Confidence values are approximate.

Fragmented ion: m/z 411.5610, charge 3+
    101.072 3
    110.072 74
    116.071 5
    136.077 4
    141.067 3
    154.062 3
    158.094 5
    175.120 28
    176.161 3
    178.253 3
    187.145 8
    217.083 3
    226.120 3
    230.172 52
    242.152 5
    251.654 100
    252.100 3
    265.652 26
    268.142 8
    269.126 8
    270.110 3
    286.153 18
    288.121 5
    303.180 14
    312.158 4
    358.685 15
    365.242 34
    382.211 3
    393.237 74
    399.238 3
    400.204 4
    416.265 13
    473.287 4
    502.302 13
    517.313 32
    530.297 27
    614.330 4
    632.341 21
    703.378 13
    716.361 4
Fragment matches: 175.120 y1 +R; 303.180 y2 +Q; 416.265 y3 +L; 517.313 y4 +T; 632.341 y5 +D; 703.378 y6 +A; 393.237 b1 +[TMT6plex]-Y; 530.297 b2 +H; 265.652 b2(2+); 716.361 b4 +AD; 358.685 b4(2+); 158.094 y1-17; 286.153 y2-17; 399.238 y3-17; 614.330 y5-18; 400.204 b5-18(2+); 365.242 a1; 502.302 a2; 217.083 internal-DT; 242.152 internal-LQ; 270.110 internal-ADT-18; 288.121 internal-ADT; 101.072 immonium Q; 110.072 immonium H; 136.077 immonium Y; 230.172 cleaved tag
Proposed peptide: [TMT6plex]-YHADTLQR
Reliability: confident, 99%
PTMs: a TMT 6/10/11-plex tag on the N-terminus | Chemical formula: C51[13C]4H86N15[15N]O16 | Precursor mass error: +8.1 ppm | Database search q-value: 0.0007 | Protein match: Ribonuclease 3 (rnc, B8FRR9) | Observed mass: 1231.661 Da | Residues whose order the peaks leave open: none

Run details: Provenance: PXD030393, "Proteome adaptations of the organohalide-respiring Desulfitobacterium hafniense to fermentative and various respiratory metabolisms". The biological material was derived from Desulfitobacterium hafniense DCB-2. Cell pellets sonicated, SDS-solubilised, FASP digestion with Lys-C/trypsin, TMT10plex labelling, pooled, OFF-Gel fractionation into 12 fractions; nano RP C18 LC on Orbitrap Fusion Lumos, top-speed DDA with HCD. Conditions of this sample: strain: DCB-2; material: cells; extract: OFF-Gel peptide fraction; fraction: 10. Protease used: trypsin. Fragmentation: HCD; instrument: Orbitrap Fusion Lumos.